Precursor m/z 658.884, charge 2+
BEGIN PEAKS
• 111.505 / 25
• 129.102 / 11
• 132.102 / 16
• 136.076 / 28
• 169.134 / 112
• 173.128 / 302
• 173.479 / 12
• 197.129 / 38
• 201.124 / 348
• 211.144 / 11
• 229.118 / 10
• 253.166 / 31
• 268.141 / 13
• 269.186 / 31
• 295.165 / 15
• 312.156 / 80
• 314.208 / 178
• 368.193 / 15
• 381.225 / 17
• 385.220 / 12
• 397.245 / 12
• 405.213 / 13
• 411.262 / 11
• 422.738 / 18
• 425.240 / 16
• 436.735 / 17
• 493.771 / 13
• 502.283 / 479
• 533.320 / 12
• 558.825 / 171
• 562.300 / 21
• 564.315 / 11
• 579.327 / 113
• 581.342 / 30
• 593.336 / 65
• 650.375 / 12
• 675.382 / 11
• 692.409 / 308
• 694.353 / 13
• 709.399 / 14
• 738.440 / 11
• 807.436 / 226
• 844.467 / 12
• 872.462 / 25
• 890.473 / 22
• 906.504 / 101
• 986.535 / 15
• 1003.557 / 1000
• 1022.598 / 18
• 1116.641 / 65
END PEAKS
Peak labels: 132.102: y1, 295.165: y2, 579.327: y4, 692.409: y5, 807.436: y6, 906.504: y7, 1003.557: y8, 502.283: y8 2+, 1116.641: y9, 558.825: y9 2+, 201.124: b2, 314.208: b3, 411.262: b4, 738.440: b7, 1022.598: b9, 593.336: b10 2+, 405.213: y3-H2O, 562.300: y4-NH3, 675.382: y5-NH3, 986.535: y8-NH3, 493.771: y8-NH3 2+, 173.128: a2, 650.375: parent-NH3 2+, 169.134: internal PV-CO, 197.129: internal PV, 211.144: internal LP, 229.118: internal DI, 312.156: internal PVD, 385.220: internal DIR, 425.240: internal LPVD, 581.342: internal PVDIR, 709.399: internal PVDIRQ, 136.076: Y immonium
Likeliest peptide: SLLPVDIRQYL, 99%
PTMs: none
Chemical formula: C61H101N15O17
Share of listed intensity explained: 93%
Bonds covered: 8 of 10
Source protein: Signal transducer and activator of transcription 2 (STAT2, P52630)
Measured neutral mass: 1315.753 Da
Residues whose order the peaks leave open: S1-L2, R8-Q9

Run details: The sample derives from Homo sapiens. Keep in mind that nobody digested this sample with a protease before measuring it. Mass spectrometer Orbitrap Fusion, fragmentation HCD.